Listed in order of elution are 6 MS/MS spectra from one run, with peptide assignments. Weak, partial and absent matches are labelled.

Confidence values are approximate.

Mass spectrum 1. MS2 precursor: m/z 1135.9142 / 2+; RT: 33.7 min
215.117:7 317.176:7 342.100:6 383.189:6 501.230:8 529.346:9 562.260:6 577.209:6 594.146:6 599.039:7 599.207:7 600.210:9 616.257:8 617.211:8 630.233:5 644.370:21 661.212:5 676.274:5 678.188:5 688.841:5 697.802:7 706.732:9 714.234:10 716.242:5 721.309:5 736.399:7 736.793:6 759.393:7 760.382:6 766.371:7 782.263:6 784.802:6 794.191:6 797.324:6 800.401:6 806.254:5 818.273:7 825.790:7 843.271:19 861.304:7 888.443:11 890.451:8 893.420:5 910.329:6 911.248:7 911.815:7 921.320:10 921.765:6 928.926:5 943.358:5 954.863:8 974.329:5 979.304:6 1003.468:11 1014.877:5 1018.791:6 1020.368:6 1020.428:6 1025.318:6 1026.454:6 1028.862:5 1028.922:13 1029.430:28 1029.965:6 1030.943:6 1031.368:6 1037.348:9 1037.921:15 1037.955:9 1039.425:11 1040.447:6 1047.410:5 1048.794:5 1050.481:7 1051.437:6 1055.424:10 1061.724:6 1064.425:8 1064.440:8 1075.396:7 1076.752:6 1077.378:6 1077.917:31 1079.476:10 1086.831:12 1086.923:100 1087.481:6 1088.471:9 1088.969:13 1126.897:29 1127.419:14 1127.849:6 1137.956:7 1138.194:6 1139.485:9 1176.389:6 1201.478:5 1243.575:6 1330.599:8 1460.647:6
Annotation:
y4: 529.346
y5: 644.370
y6: 759.393
y7: 888.443
y8: 1003.468
b3: 317.176
b5: 599.207
b6: 714.234
b7: 843.271
b5-H3PO4: 501.230
b6-H3PO4: 616.257
prec-H3PO4(2+): 1086.923
prec-H2O(2+): 1126.897
prec-NH3(2+): 1127.419
Candidate: KTSS(+79.97)DDES(+79.97)EEDEDDLLQR
P(correct): 40%
Alternative assignments: KTS(+79.97)SDDES(+79.97)EEDEDDLLQR 35%; KT(+79.97)SSDDES(+79.97)EEDEDDLLQR 20%

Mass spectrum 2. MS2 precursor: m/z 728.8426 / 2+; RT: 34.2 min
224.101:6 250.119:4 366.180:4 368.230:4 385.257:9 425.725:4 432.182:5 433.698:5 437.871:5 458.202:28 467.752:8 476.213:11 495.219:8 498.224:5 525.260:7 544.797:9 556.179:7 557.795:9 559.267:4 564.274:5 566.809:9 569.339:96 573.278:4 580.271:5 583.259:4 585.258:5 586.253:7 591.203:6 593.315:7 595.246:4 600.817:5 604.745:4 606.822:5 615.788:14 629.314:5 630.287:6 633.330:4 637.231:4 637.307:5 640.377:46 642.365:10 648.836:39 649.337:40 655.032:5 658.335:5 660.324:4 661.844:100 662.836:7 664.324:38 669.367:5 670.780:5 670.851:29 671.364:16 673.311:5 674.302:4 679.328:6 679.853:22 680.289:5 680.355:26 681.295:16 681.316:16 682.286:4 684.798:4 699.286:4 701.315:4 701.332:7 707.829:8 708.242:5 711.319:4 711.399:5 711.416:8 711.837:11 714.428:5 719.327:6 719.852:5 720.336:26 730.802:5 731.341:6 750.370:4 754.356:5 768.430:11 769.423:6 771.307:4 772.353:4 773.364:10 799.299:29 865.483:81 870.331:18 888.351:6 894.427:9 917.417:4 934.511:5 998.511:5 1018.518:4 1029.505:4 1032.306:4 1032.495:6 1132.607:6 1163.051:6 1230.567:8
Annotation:
y3: 385.257
y5: 569.339
y6: 640.377
y7: 711.416
y8: 768.430
y9: 865.483
y10: 1032.495
y12: 1230.567
y12(2+): 615.788
y13(2+): 664.324
b9: 888.351
y3-NH3: 368.230
y10-H3PO4: 934.511
y10-H3PO4(2+): 467.752
y12-H3PO4: 1132.607
y12-H3PO4(2+): 566.809
b8-H3PO4: 719.327
b8-H2O: 799.299
b9-H2O: 870.331
prec-H3PO4(2+): 679.853
prec-H2O(2+): 719.852
prec-NH3(2+): 720.336
prec-H3PO4(2+) iso1: 680.355
Candidate: EPPTS(+79.97)PGAAPSPLR
P(correct): 98%
Alternative assignments: nothing close
Modifications: phosphorylation on S5; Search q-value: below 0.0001; Order not shown by the fragments: P3-T4, P10-S11, P12-R14

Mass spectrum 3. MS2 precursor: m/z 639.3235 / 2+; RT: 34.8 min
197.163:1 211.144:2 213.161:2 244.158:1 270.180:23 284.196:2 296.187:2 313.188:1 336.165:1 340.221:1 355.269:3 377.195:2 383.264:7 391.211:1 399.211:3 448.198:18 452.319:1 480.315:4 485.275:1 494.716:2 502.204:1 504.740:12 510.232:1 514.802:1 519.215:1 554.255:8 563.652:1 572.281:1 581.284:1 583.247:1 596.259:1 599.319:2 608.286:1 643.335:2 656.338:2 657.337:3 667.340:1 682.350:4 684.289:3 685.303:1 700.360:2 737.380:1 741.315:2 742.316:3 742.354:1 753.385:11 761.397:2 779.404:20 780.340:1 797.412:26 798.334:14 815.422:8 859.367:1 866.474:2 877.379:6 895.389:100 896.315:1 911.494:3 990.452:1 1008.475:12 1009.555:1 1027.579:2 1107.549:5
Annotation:
y5: 583.247
y6: 684.289
y7: 741.315
y8: 798.334
y9: 895.389
y9(2+): 448.198
y10: 1008.475
y10(2+): 504.740
y11: 1107.549
b3: 270.180
b4: 383.264
b5: 480.315
y3-H3PO4: 313.188
y5-H3PO4: 485.275
y7-H3PO4: 643.335
y8-H3PO4: 700.360
y9-H3PO4: 797.412
y9-H2O: 877.379
y9-H3PO4(2+): 399.211
y11-H3PO4: 1009.555
a4: 355.269
a5: 452.319
int LP: 211.144
Candidate: AVVLPGGTATS(+79.97)PK
P(correct): 95%
Alternative assignments: nothing close
Modifications: phosphorylation on S11; Order not shown by the fragments: A1-V2, A9-K13

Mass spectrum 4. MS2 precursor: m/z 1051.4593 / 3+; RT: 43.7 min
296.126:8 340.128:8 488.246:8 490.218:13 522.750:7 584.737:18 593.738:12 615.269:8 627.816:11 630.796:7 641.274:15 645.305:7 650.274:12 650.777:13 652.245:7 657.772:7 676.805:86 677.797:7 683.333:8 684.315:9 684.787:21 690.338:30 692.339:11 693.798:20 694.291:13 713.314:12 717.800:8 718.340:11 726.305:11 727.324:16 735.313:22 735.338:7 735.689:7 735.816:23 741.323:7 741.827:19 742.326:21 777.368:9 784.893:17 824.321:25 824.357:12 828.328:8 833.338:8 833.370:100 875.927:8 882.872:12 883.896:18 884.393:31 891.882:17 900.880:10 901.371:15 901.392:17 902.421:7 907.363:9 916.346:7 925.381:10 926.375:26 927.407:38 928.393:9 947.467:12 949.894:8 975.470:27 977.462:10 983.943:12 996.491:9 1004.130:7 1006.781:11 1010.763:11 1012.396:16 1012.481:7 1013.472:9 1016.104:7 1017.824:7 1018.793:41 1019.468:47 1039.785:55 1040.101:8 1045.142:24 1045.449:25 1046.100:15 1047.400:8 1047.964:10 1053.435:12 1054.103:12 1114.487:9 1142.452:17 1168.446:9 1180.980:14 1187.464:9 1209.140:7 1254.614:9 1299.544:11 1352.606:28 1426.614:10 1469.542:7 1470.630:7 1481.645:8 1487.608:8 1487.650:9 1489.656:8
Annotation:
y4: 490.218
y6: 690.338
y7: 777.368
y9: 975.470
y9(2+): 488.246
y10: 1142.452
y12: 1352.606
y12(2+): 676.805
y13: 1481.645
y13(2+): 741.323
y15(2+): 833.370
y16(2+): 883.896
y17(2+): 927.407
y18(2+): 983.943
y21(2+): 1114.487
b5: 652.245
b7: 824.321
b8: 925.381
b9: 1012.396
b11(2+): 593.738
b12: 1299.544
b12(2+): 650.274
b13(2+): 693.798
b14: 1487.650
b17(2+): 900.880
b28(2+): 1489.656
y10-H3PO4(2+): 522.750
y12-H3PO4: 1254.614
y12-H3PO4(2+): 627.816
y13-H3PO4(2+): 692.339
y15-H2O(2+): 824.357
b8-H2O: 907.363
b11-H2O: 1168.446
b11-H2O(2+): 584.737
b12-H2O(2+): 641.274
b13-H2O(2+): 684.787
b14-NH3: 1470.630
b14-H2O(2+): 735.313
b14-NH3(2+): 735.816
b17-H2O(2+): 891.882
prec-H3PO4(3+): 1018.793
prec-H2O(3+): 1045.449
b12(2+) iso1: 650.777
y16(2+) iso1: 884.393
Candidate: RNS(+79.97)VDTATSSSLSTPSEPLS(+79.97)PTSSLGEER
P(correct): 90%
Alternative assignments: RNSVDT(+79.97)ATSSSLSTPSEPLS(+79.97)PTSSLGEER 10%
Modifications: phosphorylation on S3 and phosphorylation on S20; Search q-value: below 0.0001; Order not shown by the fragments: R1-D5, T6-A7, P15-S16, P18-L19, P21-T22, S24-L25, G26-E28

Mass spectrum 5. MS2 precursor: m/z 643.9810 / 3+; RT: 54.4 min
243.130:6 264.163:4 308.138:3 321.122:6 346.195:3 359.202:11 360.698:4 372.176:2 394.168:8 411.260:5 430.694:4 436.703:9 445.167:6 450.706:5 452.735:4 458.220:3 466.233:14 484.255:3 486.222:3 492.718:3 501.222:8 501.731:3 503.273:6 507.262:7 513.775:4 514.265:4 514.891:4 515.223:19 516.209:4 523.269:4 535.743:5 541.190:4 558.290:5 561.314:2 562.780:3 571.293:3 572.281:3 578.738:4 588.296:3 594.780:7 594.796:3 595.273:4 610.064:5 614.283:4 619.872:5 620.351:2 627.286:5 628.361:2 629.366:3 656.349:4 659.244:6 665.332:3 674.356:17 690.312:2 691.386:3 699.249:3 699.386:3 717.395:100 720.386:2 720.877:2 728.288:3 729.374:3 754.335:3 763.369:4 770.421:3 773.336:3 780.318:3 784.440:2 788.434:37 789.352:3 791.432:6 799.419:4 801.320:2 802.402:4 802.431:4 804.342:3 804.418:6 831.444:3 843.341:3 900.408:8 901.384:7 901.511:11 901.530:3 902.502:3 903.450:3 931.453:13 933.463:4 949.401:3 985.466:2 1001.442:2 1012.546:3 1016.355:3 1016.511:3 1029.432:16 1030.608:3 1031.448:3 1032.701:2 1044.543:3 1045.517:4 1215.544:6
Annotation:
y3: 394.168
y4: 507.262
y5: 620.351
y6: 717.395
y6(2+): 359.202
y7: 788.434
y8: 901.511
b6: 659.244
b8: 900.408
b8(2+): 450.706
b9: 1029.432
b9(2+): 515.223
y6-H2O: 699.386
y7-H2O: 770.421
y9-H2O: 1012.546
y10-NH3(2+): 571.293
b6-H2O(2+): 321.122
b7-H3PO4: 674.356
b7-H2O: 754.335
b8-H3PO4: 802.431
b9-H3PO4: 931.453
b9-H3PO4(2+): 466.233
b10-H3PO4: 1044.543
b11-H3PO4(2+): 558.290
a9: 1001.442
int PIIC(+57.02): 484.255
Candidate: VS(+79.97)PHASLQELAPIIC(+57.02)SK
P(correct): 65%
Alternative assignments: VSPHAS(+79.97)LQELAPIIC(+57.02)SK 30%

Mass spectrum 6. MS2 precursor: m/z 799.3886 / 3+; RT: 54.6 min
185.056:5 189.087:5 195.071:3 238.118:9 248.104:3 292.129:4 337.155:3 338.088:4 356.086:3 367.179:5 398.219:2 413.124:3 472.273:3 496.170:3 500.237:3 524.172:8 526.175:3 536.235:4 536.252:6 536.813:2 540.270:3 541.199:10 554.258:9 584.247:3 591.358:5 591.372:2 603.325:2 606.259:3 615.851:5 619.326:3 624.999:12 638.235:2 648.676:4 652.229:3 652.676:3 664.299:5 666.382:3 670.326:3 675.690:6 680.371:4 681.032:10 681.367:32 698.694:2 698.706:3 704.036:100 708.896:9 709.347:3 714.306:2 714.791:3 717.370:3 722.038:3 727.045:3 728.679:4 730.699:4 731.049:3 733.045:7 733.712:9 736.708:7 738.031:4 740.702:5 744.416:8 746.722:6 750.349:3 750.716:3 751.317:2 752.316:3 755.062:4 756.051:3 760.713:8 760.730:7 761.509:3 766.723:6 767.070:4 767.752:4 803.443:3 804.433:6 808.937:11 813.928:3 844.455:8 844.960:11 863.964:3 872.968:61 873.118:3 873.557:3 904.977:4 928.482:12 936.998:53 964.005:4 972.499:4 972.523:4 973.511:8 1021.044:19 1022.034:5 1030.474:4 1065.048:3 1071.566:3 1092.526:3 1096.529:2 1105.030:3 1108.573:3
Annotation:
y5: 591.358
y7: 803.443
y9(2+): 536.813
y11(2+): 615.851
y13(2+): 708.896
y14(2+): 744.416
y15(2+): 808.937
y16(2+): 844.455
y17(2+): 872.968
y18(2+): 936.998
y19(2+): 972.523
y20(2+): 1021.044
y20(3+): 681.032
b2: 189.087
b3: 356.086
b5: 524.172
b6: 652.229
y17-H2O(2+): 863.964
y18-NH3(2+): 928.482
y19-NH3(2+): 964.005
b6-H3PO4: 554.258
prec-H3PO4(3+): 766.723
y16(2+) iso1: 844.960
Candidate: TSS(+79.97)PAQGAEASVSALRPDLGFVR
P(correct): 95%
Alternative assignments: nothing close
Modifications: phosphorylation on S3; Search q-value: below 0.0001; Order not shown by the fragments: T1-S2, S11-V12, S13-A14, L15-R16, P17-D18, L19-R23

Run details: The origin of the sample is Homo sapiens. Proteogenomic study of adenocarcinoma of the esophagogastric junction (AEG), profiling the proteome and phosphoproteome of tumor tissues and paired normal adjacent tissues from 103 untreated patients. Tumor versus normal differences and proteomic subtypes of tumors were examined. The proteins underwent trypsin digestion. MS instrument: autoflex.